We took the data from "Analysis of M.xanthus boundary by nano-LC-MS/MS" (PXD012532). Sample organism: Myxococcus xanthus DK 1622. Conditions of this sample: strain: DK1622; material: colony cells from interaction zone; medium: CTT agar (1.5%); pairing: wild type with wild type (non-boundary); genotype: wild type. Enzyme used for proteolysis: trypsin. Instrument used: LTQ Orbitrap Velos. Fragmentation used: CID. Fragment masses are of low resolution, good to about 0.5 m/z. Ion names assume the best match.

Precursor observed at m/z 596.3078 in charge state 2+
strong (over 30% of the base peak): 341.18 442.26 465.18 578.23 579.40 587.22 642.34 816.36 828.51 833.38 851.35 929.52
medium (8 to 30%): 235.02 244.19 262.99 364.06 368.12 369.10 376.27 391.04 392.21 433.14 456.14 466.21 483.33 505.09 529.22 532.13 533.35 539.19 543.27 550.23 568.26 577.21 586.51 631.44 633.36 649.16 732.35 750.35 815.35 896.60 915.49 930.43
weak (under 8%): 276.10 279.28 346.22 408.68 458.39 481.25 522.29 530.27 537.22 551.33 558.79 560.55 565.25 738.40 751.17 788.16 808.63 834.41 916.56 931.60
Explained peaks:
587.22 precursor-H2O++
341.18 y3
833.38 b7-H2O
929.52 y8
642.34 y6
828.51 y7
465.18 y8++
851.35 b7
442.26 y4
235.02 a2
543.27 y5
262.99 b2
532.13 b4-H2O
364.06 b3
732.35 b6-H2O
649.16 b5
750.35 b6
550.23 b4
244.19 y2
834.41 b7-H2O M+1
522.29 a4
751.17 b6 M+1
346.22 b3-H2O
Putative IDs: {"DFTWVTTPPK": "99%"}
Matched intensity: 56%
Backbone bonds with an ion: 7 of 9
From protein: cytochrome-c oxidase (coxB, Q1CZF2)
Position in protein: 91-100
Neutral mass: 1190.601 Da
Order taken from the database: D1-F2, P9-K10